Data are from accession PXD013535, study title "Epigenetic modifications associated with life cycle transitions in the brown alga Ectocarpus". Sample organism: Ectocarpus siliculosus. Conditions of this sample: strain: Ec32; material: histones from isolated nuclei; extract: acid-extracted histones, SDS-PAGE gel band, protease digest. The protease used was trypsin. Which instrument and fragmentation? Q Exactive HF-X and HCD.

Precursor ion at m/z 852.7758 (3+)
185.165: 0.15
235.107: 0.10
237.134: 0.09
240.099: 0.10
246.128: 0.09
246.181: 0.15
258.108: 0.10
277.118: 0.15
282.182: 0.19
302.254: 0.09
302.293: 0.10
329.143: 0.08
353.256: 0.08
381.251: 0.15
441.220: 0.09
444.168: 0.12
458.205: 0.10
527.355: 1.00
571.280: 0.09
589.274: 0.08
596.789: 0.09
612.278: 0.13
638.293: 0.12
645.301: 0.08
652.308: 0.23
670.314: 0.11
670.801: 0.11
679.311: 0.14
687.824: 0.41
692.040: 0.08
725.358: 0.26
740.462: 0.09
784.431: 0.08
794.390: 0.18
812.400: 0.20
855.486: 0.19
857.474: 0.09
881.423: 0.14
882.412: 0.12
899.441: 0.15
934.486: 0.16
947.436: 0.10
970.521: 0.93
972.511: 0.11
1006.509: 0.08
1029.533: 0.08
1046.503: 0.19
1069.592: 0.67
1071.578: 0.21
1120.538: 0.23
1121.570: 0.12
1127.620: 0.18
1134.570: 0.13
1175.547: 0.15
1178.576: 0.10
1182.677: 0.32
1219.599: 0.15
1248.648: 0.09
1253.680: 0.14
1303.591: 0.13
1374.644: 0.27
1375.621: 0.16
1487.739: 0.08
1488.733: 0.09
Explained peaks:
y2	246.181
y5	527.355
y7	740.462
y8	855.486
y9	970.521
y10	1069.592
y11	1182.677
b2	237.134
b4	441.220
b6	612.278
b8	812.400
b9	899.441
b10	1046.503
b11	1175.547
b12	1303.591
b12²⁺	652.308
b13	1374.644
b13²⁺	687.824
b14	1487.739
b8-H2O	794.390
b9-H2O	881.423
b9-NH3	882.412
b13-NH3²⁺	679.311
int. SF	235.107
int. EQ-H2O	240.099
int. EQ	258.108
int. FE	277.118
int. PAL	282.182
int. EQA	329.143
int. VPAL	381.251
b14 isotope	1488.733
Call: VHGFGNLSSFEQALVDDNVPALVK
Confidence: 99%
Modified residues: none
Error: +1.4 ppm
Matched intensity: 64%
Bonds covered: 15 of 23
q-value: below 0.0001
Stretches of unproven order: V1-H2, G3-F4, G5-N6, L7-S8, N18-V19, P20-L22, V23-K24